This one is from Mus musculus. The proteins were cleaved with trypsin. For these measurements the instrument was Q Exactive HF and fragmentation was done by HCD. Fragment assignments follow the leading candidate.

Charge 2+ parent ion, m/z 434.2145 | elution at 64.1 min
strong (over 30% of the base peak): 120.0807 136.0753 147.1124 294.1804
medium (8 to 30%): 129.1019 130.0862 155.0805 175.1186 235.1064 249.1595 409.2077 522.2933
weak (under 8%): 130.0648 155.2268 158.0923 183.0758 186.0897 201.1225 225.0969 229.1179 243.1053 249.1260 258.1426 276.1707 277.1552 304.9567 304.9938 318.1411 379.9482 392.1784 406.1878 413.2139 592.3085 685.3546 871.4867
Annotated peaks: 120.0807 -> imm F | 129.1019 -> y1-H2O | 130.0862 -> y1-NH3 | 136.0753 -> imm Y | 147.1124 -> y1 | 155.0805 -> a2 | 183.0758 -> b2 | 201.1225 -> int LD-CO | 229.1179 -> int LD | 235.1064 -> int AY | 276.1707 -> y2-H2O | 277.1552 -> y2-NH3 | 294.1804 -> y2 | 318.1411 -> a3 | 392.1784 -> y3-NH3 | 409.2077 -> y3 | 522.2933 -> y4 | 685.3546 -> y5
Leading candidate: (-17.03)-QAYLDFK (0.99)
Formula: C42H58N8O12; Calculated mass: 866.4174 Da; Precursor mass error: -3.4 ppm; Share of listed intensity explained: 87%; Bonds covered: 5 of 6; Protein match: DnaJ homolog subfamily C member 9 (Dnajc9, Q91WN1); Taxon: Mus musculus; Order not fixed by the main ion series: Q1-A2